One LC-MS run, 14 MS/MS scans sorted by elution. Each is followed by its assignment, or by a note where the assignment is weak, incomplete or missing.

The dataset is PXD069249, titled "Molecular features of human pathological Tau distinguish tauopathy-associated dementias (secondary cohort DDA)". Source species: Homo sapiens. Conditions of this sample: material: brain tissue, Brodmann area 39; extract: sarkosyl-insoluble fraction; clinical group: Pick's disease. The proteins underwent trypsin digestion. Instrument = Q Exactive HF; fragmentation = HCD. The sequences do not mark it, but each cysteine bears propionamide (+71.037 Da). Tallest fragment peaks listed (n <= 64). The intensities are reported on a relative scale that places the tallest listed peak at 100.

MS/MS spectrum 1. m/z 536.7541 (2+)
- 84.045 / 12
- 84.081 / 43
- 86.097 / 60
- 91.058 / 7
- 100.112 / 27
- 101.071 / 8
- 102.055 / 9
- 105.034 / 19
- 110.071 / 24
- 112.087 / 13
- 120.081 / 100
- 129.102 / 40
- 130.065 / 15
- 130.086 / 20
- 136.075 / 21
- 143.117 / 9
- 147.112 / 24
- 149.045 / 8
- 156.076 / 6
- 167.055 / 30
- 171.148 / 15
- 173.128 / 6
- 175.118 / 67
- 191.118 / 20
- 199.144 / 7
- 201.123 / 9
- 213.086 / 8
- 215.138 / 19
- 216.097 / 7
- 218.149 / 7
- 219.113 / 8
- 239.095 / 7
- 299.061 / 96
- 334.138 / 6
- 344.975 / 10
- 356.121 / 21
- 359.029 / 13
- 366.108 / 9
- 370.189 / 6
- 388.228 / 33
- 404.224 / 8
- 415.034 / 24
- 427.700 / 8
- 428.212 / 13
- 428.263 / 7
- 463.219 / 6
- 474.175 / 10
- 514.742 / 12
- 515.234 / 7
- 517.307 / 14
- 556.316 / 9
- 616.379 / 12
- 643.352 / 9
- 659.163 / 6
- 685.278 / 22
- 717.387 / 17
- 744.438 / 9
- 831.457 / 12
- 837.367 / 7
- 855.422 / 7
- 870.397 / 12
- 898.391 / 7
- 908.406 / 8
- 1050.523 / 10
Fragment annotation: y1 +R (175.12) | y4 +AAA (388.23) | y7 +LTD (717.39) | y8(2+) +D(na) (427.70) | y9(2+) +A (463.22) | b2 +FA (219.11) | b3 +D(na) (356.12) | b6 +LTD (685.28) | b9 +AAA (898.39) | y8-17 (837.37) | y9-17 (908.41) | a2 (191.12) | a9 (870.40) | Imm-L/I (86.10) | Imm-R-17 (112.09) | Imm-F (120.08)
Rank 1: FADLTDAAAR plus a sodium ion in place of a proton (+21.982 Da), site not determined
Match confidence: high, 90%
Also possible: -
Source protein: Glial fibrillary acidic protein (GFAP, P14136)
Protein's organism: Homo sapiens

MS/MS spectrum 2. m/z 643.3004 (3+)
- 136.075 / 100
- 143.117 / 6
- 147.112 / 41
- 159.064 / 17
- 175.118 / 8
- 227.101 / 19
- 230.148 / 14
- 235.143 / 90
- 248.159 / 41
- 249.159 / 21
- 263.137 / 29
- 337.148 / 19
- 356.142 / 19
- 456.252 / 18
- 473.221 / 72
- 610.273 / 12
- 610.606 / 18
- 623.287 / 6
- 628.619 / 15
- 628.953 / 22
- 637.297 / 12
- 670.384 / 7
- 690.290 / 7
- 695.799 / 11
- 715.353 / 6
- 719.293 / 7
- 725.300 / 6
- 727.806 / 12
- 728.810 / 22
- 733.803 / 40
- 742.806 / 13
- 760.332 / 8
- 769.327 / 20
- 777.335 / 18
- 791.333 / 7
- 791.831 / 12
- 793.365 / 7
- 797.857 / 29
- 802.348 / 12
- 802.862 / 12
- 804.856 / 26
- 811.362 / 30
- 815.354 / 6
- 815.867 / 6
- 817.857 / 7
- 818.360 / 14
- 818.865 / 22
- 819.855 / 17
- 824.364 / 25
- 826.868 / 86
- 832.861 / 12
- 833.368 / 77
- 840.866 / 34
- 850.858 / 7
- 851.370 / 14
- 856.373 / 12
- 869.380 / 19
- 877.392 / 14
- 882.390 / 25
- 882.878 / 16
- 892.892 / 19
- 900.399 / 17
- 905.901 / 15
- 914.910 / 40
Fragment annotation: y1 +K (147.11) | y2 +T (248.16) | y14(2+) (797.86) | y15(2+) +A (833.37) | y16(2+) +Y (914.91) | y16(3+) (610.27) | b2 +VY (263.14) | b13(2+) (742.81) | b14(2+) +P (791.33) | b15(2+) +V (840.87) | y2-18 (230.15) | y15-18(2+) (824.36) | y16-18(2+) (905.90) | b12-18(2+) (690.29) | b13-18(2+) (733.80) | b16-18(2+) (882.39) | b16-17(2+) (882.88) | a2 (235.14) | prec-18(3+) (637.30) | Imm-Y (136.08) | y16(3+)+i (610.61) | b14(2+)+i (791.83)
Rank 1: VYACEVTHQGLSSPVTK with a calcium ion in place of two protons (+37.947 Da); the site is not settled
Match confidence: very low, 30%
Also possible: something unlisted - moderate, 70%

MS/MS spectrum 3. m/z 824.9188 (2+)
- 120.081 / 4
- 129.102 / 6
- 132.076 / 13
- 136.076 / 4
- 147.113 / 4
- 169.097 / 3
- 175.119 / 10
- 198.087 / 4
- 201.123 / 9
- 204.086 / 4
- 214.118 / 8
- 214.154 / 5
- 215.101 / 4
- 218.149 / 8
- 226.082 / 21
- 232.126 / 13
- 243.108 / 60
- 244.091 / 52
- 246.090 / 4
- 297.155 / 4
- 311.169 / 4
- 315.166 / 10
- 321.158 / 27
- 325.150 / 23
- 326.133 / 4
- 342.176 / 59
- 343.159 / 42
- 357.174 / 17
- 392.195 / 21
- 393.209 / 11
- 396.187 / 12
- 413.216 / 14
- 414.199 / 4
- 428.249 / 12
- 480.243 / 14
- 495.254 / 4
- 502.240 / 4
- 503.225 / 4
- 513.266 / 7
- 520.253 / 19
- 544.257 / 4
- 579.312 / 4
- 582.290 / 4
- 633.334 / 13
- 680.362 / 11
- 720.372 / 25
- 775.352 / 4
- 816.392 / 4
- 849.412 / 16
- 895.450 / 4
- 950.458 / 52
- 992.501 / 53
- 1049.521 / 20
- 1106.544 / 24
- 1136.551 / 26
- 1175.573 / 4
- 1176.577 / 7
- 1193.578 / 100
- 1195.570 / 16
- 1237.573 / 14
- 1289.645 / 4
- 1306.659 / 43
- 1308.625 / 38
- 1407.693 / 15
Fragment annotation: y1 +K (147.11) | y2 +C (321.16) | y3 +A (392.20) | y4 +Q (520.25) | y5 +I (633.33) | y6 +S (720.37) | y7 +E (849.41) | y8 +T (950.46) | y9 +V (1049.52) | y10 +S (1136.55) | y11 +G (1193.58) | y12 +I (1306.66) | b2 +VN(deam) (215.10) | b3 +Q (343.16) | b5 +IG (513.27) | y1-18 (129.10) | y4-18 (502.24) | y4-17 (503.23) | y11-18 (1175.57) | y12-17 (1289.65) | b3-18 (325.15) | b3-17 (326.13) | b5-18 (495.25) | b6-18 (582.29) | a3 (315.17) | prec-17(2+) (816.39) | internal VT (201.12) | internal N(deam)Q (244.09) | internal AC (246.09) | internal N(deam)QI (357.17) | internal N(deam)QIG (414.20)
Rank 1: VN(deam)QIGSVTESIQACK
Match confidence: moderate, 75%
Also possible: VNQ(deam)IGSVTESLQACK - very low, 20%

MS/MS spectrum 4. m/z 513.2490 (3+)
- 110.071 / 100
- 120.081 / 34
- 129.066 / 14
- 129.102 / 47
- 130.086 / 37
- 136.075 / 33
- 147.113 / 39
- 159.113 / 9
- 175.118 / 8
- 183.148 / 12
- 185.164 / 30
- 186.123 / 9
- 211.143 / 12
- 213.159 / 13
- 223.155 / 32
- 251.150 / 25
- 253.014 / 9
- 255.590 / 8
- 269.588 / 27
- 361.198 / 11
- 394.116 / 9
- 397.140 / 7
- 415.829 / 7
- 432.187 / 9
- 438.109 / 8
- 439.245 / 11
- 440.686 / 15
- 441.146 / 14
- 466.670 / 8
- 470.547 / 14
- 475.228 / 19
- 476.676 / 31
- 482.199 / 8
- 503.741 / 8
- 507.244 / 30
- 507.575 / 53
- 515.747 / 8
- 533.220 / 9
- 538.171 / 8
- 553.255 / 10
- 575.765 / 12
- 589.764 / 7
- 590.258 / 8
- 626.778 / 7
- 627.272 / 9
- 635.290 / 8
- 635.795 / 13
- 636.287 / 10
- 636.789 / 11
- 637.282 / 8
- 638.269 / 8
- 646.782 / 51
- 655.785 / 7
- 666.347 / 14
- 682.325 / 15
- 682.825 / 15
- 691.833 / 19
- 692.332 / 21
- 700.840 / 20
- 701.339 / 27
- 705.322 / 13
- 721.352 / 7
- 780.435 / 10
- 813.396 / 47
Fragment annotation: y1 +K (147.11) | y8(2+) (515.75) | y11(2+) +LQE (700.84) | b2 +HL (251.15) | b7(2+) (476.68) | b8(2+) +L (533.22) | b9(2+) +L (589.76) | b10(2+) +N (646.78) | y1-18 (129.10) | y1-17 (130.09) | y6-18 (721.35) | y10-18(2+) (635.29) | y11-18(2+) (691.83) | y11-17(2+) (692.33) | b3-18 (361.20) | b10-17(2+) (638.27) | a2 (223.16) | prec-18(3+) (507.24) | prec-17(3+) (507.58) | Imm-H (110.07) | Imm-Y (136.08) | y11(2+)+i (701.34)
Rank 1: HLQEYQDLLNVK plus a calcium ion in place of two protons (+37.947 Da), site not determined
Match confidence: high, 90%
Also possible: -
Source protein: Glial fibrillary acidic protein (GFAP, P14136)
Protein's organism: Homo sapiens

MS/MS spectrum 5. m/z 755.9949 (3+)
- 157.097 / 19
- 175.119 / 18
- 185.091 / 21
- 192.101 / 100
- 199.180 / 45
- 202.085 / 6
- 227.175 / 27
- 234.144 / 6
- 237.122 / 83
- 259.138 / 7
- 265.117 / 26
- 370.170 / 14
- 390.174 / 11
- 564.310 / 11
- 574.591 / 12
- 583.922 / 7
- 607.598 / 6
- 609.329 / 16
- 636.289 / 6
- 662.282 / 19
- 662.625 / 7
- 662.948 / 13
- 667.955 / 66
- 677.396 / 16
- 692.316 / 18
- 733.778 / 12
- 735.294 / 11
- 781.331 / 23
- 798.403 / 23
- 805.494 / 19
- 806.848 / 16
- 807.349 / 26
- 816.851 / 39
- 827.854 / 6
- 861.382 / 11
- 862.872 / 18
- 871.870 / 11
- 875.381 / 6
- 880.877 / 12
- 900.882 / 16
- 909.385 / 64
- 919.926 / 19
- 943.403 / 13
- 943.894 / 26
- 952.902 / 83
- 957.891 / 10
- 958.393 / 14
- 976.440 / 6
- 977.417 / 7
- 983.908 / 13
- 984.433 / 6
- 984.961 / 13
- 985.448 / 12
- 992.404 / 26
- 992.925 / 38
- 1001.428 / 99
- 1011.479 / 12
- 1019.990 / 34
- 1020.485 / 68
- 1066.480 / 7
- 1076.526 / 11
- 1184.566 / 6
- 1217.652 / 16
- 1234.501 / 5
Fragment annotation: y3 +HAY (390.17) | y15(2+) (781.33) | y16(2+) +A (816.85) | y17(2+) +Q (880.88) | y18(2+) +G (909.39) | y19(2+) +S (952.90) | y20(2+) +P (1001.43) | y20(3+) (667.96) | b2 +YT (265.12) | y17-18(2+) (871.87) | y18-17(2+) (900.88) | y19-18(2+) (943.89) | y20-17(2+) (992.93) | a2 (237.12) | internal PS-28 (157.10) | internal PS (185.09) | internal PSGQ (370.17)
Rank 1: YTPSGQAGAAASESLFVSNHAY plus a calcium ion in place of two protons (+37.947 Da), site not determined
Match confidence: very low, 25%
Also possible: something unlisted - moderate, 75%

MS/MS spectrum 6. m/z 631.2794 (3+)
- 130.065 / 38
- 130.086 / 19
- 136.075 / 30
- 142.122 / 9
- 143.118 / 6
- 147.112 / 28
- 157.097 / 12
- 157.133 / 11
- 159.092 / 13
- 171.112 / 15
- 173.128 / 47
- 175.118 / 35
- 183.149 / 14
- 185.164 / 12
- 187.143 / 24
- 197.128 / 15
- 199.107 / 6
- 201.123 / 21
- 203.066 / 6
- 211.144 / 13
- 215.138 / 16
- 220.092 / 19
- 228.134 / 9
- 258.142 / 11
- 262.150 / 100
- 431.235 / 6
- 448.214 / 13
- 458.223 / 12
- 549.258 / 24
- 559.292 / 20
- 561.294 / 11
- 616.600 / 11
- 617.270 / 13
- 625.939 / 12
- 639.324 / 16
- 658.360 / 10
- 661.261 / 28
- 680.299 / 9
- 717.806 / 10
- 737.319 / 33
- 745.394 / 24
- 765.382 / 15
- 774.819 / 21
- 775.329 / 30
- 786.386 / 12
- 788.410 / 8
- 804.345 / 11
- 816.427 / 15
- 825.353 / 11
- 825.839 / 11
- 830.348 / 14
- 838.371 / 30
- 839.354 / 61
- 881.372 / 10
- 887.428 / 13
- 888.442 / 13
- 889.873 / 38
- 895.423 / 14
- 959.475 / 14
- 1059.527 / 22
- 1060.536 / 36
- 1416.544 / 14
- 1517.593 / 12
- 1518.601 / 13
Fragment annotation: no assignments
Rank 1: unidentified

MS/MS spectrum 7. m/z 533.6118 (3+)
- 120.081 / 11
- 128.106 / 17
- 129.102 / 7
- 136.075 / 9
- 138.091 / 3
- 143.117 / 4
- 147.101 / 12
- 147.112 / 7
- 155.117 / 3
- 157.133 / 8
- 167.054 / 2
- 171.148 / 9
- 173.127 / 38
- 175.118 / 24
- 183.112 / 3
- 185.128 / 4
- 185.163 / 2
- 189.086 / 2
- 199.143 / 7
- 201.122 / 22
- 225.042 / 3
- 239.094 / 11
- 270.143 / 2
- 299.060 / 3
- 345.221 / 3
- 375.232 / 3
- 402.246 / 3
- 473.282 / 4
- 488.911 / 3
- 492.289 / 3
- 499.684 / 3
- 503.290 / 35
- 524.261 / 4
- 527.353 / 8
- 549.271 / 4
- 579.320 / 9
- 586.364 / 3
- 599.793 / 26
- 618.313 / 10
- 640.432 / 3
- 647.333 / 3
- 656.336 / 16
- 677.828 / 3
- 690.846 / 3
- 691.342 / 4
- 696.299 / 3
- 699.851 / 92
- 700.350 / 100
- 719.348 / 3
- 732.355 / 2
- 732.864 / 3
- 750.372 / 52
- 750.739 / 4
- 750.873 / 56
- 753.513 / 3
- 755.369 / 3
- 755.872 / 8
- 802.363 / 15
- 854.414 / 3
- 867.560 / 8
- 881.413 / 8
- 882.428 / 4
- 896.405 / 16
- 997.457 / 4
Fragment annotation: no assignments
Rank 1: no reliable match

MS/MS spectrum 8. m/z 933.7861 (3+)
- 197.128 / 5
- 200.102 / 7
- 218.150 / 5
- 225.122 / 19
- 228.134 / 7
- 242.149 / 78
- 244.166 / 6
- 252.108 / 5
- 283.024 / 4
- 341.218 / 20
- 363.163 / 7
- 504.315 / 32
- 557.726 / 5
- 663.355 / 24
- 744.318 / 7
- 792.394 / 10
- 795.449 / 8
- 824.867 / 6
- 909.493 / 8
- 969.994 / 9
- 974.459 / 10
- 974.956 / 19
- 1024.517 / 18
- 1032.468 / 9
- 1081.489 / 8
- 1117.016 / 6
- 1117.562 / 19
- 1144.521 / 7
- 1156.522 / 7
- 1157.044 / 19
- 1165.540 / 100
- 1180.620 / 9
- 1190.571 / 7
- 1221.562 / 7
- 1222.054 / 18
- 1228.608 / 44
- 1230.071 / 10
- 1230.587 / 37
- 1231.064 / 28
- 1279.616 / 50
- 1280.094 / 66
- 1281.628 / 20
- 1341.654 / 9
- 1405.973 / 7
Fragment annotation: y6 (663.36) | y18(2+) (974.46) | y20(2+) +VD (1081.49) | y21(2+) +A (1117.02) | y22(2+) +P (1165.54) | y23(2+) +E (1230.07) | b2 +LQ (242.15) | b3 +V (341.22) | y22-18(2+) (1156.52) | y22-17(2+) (1157.04) | y23-17(2+) (1221.56) | b2-17 (225.12) | internal QV (228.13) | y18(2+)+i (974.96) | y23-17(2+)+i (1222.05)
Rank 1: LQVEPAVDTSGVQCYGPGIEGQGVFR with a sodium ion in place of a proton (+21.982 Da); the site is not settled
Match confidence: low, 40%
Also possible: something unlisted - low, 60%

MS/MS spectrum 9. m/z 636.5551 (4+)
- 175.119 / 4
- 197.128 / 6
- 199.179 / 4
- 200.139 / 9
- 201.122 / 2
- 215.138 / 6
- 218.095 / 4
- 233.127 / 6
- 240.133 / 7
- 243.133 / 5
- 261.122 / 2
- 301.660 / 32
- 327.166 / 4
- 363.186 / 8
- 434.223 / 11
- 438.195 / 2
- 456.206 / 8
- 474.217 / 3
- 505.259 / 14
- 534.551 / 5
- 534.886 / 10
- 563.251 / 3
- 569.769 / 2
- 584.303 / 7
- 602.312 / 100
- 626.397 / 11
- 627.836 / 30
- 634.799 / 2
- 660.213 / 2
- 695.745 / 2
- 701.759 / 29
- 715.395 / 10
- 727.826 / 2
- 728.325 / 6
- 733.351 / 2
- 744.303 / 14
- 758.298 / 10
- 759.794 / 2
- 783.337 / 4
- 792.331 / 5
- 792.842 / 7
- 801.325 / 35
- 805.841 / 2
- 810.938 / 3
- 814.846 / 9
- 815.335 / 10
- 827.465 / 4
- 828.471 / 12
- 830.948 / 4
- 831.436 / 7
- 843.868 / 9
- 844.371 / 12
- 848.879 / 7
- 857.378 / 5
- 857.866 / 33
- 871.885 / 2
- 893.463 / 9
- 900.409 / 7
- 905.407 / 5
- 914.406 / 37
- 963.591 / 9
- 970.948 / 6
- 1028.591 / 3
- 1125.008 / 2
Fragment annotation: no assignments
Rank 1: unassigned

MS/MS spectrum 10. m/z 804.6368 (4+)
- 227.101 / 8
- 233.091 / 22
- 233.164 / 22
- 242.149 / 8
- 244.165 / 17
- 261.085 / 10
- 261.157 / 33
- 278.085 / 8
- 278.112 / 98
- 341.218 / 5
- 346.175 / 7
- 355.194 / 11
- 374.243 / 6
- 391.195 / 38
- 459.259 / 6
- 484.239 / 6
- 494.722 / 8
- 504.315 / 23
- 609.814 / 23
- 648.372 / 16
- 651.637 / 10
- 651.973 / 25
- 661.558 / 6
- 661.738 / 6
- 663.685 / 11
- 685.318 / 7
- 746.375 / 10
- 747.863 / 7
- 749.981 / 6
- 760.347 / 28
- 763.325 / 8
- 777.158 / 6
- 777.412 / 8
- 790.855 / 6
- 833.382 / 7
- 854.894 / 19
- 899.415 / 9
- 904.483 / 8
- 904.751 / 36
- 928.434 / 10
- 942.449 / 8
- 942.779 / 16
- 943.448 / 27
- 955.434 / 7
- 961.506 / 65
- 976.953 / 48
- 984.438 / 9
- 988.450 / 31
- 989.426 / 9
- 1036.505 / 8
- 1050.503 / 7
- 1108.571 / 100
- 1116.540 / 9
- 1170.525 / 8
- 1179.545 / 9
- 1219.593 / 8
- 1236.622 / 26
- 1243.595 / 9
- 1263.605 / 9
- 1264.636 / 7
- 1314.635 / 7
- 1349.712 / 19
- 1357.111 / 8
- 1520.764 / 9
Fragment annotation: no assignments
Rank 1: unassigned

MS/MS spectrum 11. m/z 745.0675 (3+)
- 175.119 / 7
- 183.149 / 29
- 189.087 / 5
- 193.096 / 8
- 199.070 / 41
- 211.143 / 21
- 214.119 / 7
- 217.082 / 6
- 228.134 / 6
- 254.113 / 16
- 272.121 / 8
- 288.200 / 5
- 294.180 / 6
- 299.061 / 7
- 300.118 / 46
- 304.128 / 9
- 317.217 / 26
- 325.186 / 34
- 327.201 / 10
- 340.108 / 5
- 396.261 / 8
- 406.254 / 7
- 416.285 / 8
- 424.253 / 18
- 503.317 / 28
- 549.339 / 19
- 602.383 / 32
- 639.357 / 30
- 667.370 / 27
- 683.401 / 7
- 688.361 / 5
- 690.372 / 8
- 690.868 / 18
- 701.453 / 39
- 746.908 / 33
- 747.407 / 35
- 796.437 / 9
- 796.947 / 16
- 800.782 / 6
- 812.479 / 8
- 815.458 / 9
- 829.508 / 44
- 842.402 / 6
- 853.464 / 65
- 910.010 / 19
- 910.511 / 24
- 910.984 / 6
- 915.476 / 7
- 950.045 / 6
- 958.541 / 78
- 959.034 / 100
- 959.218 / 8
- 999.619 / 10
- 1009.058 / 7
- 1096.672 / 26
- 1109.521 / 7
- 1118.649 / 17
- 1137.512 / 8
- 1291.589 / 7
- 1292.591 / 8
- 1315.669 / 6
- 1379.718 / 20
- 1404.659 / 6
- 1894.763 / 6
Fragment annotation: no assignments
Rank 1: no reliable match

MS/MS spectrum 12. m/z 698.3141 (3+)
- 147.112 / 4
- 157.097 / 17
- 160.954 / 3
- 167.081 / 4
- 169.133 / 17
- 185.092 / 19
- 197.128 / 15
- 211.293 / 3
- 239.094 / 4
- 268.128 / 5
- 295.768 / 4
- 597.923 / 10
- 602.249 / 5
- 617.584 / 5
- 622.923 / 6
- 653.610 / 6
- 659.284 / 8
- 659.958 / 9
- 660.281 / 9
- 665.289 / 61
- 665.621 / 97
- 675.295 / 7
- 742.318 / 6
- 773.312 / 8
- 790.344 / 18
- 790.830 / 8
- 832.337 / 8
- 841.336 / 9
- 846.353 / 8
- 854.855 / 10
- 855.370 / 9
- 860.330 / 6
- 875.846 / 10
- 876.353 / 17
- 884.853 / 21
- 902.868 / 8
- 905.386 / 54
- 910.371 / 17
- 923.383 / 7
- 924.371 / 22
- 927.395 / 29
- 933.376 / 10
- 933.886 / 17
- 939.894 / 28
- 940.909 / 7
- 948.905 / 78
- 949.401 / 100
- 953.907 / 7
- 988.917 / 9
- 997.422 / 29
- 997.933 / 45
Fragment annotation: y1 +K (147.11) | y12(2+) (675.30) | y14(2+) +TE (790.34) | y15(2+) +E (854.86) | y16(2+) +T (905.39) | y17(2+) +S (948.91) | y18(2+) +P (997.42) | y18(3+) (665.29) | b2 +VP (197.13) | y15-17(2+) (846.35) | y17-18(2+) (939.89) | y18-17(2+) (988.92) | a2 (169.13) | y18(3+)+i (665.62) | y17(2+)+i (949.40)
Rank 1: VPSTETEALASNLMGMFEK plus a calcium ion in place of two protons (+37.947 Da), site not determined
Match confidence: very low, 35%
Also possible: something unlisted - moderate, 65%

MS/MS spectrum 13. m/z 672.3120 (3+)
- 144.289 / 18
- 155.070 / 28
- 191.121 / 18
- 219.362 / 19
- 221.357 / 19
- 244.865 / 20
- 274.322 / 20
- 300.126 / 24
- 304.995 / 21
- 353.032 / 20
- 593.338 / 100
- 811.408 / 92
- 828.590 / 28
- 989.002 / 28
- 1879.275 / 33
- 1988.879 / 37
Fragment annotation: y5 (593.34) | y7 +SM (811.41)
Rank 1: CDLSNEEDILSMFSAIR selected as M+1
Match confidence: low, 50%
Also possible: CDLSN(deam)EEDILSMFSAIR - very low, 10%; something unlisted - low, 40%

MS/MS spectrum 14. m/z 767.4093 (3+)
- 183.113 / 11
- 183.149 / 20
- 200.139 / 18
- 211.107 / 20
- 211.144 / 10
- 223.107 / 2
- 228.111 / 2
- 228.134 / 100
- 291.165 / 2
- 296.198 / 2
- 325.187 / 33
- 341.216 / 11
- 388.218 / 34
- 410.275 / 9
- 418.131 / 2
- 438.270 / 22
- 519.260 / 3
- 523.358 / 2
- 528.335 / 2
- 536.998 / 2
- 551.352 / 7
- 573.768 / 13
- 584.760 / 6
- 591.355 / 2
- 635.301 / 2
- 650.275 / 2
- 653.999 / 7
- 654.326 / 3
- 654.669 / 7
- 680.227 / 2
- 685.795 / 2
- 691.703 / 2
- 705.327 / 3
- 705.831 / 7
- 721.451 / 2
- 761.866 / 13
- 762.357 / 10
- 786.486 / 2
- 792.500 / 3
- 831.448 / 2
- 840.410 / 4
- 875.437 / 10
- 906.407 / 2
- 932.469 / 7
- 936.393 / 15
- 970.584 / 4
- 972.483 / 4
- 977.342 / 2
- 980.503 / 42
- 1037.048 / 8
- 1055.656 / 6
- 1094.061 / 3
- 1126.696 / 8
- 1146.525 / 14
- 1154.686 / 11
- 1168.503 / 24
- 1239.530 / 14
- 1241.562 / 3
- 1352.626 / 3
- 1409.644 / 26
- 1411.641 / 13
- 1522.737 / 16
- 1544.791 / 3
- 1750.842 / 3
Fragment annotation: no assignments
Rank 1: not identified